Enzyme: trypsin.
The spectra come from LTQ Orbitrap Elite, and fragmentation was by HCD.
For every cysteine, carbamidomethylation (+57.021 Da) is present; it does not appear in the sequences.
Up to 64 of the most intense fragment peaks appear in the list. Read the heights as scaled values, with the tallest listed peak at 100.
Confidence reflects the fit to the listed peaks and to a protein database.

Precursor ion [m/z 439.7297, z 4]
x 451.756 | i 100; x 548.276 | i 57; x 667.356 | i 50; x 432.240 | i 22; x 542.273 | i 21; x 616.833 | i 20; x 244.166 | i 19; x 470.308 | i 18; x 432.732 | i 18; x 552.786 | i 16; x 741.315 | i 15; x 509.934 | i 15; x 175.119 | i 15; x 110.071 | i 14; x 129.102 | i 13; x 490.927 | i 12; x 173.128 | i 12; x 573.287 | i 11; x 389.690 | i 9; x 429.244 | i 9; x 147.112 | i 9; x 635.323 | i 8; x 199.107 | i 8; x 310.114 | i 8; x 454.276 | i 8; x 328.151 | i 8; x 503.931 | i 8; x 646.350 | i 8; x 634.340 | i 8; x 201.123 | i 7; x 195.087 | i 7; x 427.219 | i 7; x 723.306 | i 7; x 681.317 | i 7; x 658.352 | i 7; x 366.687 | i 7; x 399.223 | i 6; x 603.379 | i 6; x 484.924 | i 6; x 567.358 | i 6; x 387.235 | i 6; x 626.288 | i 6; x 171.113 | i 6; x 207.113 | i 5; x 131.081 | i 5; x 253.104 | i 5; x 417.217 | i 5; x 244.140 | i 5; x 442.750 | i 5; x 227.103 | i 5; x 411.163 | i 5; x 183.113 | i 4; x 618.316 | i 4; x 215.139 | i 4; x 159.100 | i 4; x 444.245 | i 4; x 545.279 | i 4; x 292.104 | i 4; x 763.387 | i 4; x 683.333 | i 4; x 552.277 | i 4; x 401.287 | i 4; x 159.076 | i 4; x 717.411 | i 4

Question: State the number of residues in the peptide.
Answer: The peptide is 15 residues long.

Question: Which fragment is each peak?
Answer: 175.119 y1 +R, 401.287 y3 +LL, 387.235 y6^2+ +RSE, 451.756 y7^2+ +E, 552.786 y9^2+ +SD, 616.833 y10^2+ +K, 667.356 y11^2+ +T, 490.927 y12^3+ +H, 509.934 y13^3+ +G, 548.276 y14^3+ +D, 442.750 y7-H2O^2+, 658.352 y11-H2O^2+, 201.123 a2, 195.087 GH internal, 244.140 RS internal, 310.114 DGH internal, 411.163 DGHT internal, 110.071 Imm-H

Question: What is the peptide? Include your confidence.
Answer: LDGHTKSDERSELLR (prob. 0.99)

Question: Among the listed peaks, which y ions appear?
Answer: y1, y3, y6, y7, y9, y10, y11, y12, y13 and y14.

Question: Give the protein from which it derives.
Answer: Transcription regulatory protein SNF2 (SNF2, P22082), residues 1133 to 1147.

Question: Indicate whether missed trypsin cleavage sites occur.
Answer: Missed after K6 and R10; count 2.